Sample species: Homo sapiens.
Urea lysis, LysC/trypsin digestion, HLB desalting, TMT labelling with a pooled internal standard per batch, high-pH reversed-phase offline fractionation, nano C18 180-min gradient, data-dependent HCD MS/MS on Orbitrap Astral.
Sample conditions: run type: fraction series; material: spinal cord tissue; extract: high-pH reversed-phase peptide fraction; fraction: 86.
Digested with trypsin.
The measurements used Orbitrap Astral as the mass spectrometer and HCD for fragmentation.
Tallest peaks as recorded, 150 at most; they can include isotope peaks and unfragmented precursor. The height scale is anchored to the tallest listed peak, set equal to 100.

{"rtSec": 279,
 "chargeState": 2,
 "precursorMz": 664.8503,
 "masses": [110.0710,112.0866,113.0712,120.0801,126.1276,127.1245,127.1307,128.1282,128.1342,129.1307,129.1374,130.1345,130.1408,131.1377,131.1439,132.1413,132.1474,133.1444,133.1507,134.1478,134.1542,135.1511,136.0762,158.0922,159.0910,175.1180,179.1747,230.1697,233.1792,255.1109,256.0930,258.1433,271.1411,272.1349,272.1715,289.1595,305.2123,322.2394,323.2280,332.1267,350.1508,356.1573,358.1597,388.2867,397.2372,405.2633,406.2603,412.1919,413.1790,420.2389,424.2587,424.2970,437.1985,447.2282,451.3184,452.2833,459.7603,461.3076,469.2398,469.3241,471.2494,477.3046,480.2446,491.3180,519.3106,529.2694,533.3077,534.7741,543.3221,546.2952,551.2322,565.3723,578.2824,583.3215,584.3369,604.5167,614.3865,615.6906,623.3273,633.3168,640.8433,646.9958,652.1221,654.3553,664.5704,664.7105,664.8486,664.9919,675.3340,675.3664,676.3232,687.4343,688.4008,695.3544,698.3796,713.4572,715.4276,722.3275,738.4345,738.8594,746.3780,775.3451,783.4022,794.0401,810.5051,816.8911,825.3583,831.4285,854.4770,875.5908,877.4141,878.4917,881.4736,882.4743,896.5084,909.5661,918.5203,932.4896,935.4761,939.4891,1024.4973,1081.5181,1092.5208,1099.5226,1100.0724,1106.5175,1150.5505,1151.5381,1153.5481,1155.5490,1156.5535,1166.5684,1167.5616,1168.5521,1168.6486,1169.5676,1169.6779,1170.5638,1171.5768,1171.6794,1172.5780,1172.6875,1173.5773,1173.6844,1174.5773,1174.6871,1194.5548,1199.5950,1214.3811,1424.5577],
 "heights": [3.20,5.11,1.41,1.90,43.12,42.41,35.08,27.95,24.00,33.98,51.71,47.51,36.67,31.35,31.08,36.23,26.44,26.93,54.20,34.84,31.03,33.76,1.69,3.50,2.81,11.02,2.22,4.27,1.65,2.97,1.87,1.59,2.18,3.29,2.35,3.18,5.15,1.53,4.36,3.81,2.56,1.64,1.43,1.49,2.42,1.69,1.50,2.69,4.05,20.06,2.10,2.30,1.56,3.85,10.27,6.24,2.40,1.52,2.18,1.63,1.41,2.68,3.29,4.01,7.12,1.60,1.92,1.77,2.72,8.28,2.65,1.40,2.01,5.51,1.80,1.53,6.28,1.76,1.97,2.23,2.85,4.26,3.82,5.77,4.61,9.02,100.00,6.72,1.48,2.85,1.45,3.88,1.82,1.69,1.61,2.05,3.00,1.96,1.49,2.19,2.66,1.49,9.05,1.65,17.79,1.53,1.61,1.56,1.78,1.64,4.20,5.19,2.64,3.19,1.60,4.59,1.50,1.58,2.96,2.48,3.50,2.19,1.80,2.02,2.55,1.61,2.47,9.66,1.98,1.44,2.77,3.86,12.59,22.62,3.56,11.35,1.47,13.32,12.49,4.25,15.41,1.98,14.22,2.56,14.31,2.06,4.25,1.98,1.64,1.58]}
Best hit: (tmtpro)-FMAEVGTNR
Chance of being right: 99%
Mods: a TMTpro tag on the N-terminus
Molecular formula: C51[13C]7H94N14[15N]2O17S
Monoisotopic mass: 1327.6879 Da
Error: -1.4 ppm
Explained intensity: 66%
Bond coverage: 8 of 8
Residues whose order the peaks leave open: none
Annotation: 112.0866 = imm R-NH3, 120.0801 = imm F, 126.1276 = reporter ion, 127.1245 = reporter ion, 127.1307 = reporter ion, 128.1282 = reporter ion, 128.1342 = reporter ion, 129.1307 = reporter ion, 129.1374 = reporter ion, 130.1345 = reporter ion, 130.1408 = reporter ion, 131.1377 = reporter ion, 131.1439 = reporter ion, 132.1413 = reporter ion, 132.1474 = reporter ion, 133.1444 = reporter ion, 133.1507 = reporter ion, 134.1478 = reporter ion, 134.1542 = reporter ion, 135.1511 = reporter ion, 158.0922 = y1-NH3, 175.1180 = y1, 272.1349 = y2-NH3, 289.1595 = y2, 305.2123 = tag ion, 447.2282 = y4, 452.2833 = b1, 529.2694 = y5-NH3, 546.2952 = y5, 583.3215 = b2, 654.3553 = b3, 664.8486 = parent++, 675.3340 = y6, 746.3780 = y7, 783.4022 = b4, 854.4770 = a5, 877.4141 = y8, 882.4743 = b5, 939.4891 = b6